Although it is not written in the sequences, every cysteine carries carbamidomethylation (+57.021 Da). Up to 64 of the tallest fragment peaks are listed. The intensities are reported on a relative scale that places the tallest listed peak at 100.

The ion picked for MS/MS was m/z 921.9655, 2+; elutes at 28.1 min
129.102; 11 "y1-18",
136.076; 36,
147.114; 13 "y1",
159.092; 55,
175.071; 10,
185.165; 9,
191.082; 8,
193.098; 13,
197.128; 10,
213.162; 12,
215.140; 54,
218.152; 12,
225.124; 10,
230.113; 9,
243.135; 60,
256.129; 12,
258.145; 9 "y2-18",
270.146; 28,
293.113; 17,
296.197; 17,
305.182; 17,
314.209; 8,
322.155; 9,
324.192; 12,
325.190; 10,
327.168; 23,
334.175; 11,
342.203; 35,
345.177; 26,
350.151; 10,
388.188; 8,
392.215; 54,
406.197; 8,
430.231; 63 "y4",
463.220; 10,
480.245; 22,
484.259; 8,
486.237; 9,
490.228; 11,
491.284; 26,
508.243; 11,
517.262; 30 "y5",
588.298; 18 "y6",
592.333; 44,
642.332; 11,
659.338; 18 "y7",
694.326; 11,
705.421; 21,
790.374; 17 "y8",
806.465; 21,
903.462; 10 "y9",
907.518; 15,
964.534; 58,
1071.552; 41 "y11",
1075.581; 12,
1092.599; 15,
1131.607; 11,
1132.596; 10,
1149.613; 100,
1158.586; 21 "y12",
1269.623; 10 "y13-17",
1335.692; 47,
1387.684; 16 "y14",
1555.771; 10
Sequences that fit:
1. ENVLTQSPAIMAASPGEK, probability 0.90
Modifications: none
Calculated mass: 1841.9193 Da
Bond coverage: 10 of 17
Observed mass: 1841.916 Da

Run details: Enzyme: trypsin. Spectra were acquired by HCD fragmentation; the instrument was Orbitrap Fusion Lumos.